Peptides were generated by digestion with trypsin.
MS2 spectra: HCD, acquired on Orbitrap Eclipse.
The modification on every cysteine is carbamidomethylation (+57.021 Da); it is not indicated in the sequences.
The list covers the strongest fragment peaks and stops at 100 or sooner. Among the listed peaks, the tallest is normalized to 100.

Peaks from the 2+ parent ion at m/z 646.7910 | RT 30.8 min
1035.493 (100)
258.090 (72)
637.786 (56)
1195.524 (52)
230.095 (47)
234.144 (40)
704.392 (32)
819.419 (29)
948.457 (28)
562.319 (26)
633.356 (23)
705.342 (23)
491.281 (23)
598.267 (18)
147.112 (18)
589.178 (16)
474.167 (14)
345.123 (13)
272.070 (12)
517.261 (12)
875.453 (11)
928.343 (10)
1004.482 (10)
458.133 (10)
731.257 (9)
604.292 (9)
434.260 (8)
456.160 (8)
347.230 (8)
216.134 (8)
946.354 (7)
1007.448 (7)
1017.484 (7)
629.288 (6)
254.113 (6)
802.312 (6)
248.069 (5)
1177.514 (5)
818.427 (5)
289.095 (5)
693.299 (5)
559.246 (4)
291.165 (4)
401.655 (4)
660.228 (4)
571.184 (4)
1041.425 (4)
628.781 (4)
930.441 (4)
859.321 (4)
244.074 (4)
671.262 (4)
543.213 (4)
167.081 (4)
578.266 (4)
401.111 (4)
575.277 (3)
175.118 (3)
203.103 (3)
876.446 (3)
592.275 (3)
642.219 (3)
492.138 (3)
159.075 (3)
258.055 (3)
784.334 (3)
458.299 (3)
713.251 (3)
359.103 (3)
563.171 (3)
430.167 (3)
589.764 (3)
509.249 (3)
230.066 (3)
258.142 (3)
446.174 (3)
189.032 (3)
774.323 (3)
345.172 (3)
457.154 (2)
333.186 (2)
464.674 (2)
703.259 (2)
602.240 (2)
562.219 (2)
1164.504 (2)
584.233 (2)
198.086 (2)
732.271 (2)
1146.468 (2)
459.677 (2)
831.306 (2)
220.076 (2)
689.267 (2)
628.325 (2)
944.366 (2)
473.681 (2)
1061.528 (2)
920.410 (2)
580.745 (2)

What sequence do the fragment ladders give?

The precursor has m/z 646.7910 and charge 2+, which gives a neutral mass of 1291.567 Da.

y ions read from the C-terminal end; the starting point is water plus a proton (19.018):
y1 147.112: +128.094 = K
y2 234.144: +87.032 = S
y3 347.230: +113.086 = L/I
y4 434.260: +87.030 = S
y5 491.281: +57.021 = G
y6 562.319: +71.038 = A
y7 633.356: +71.037 = A
y8 704.392: +71.036 = A
y9 819.419: +115.027 = D
y10 948.457: +129.038 = E
y11 1035.493: +87.036 = S
y12 1195.524: +160.031 = C(+57.02)
Spacing between the final y ion and MH+: 97.05 = P

b fragments, read from the N-terminus, starting with one proton (1.007):
b2 258.090: +257.083 = maybe C(+57.02) + P, or E + Q; order not shown
b3 345.123: +87.033 = S
b4 474.167: +129.044 = E
b? 660.228: +186.061 = maybe W, or A + D, or E + G; order not shown
b? 859.321: +199.093 = maybe A + Q; order not shown
b? 946.354: +87.033 = S
b? 1146.468: +200.114 = maybe L/I + S, or T + V; order not shown
Final b -> MH+ less water: 128.10 = K

This spectrum was matched to PCSEDAAAGSISK, which has a computed mass of 1291.571 Da. Note that the steps do not separate L from I.

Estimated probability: 0.99
Annotated peaks:
- 147.112: y1 +K
- 234.144: y2 +S
- 347.230: y3 +I
- 434.260: y4 +S
- 491.281: y5 +G
- 562.319: y6 +A
- 633.356: y7 +A
- 704.392: y8 +A
- 819.419: y9 +D
- 948.457: y10 +E
- 1035.493: y11 +S
- 1195.524: y12 +C
- 598.267: y12^2
- 258.090: b2 +PC
- 345.123: b3 +S
- 474.167: b4 +E
- 660.228: b6 +DA
- 859.321: b9 +AAG
- 946.354: b10 +S
- 1146.468: b12 +IS
- 216.134: y2-18
- 1017.484: y11-18
- 509.249: y11-18^2
- 1177.514: y12-18
- 571.184: b5-18
- 642.219: b6-18
- 713.251: b7-18
- 928.343: b10-18
- 1041.425: b11-18
- 230.095: a2
- 637.786: precursor-18^2
- 220.076: CS-28 internal
- 248.069: CS internal
- 492.138: CSED internal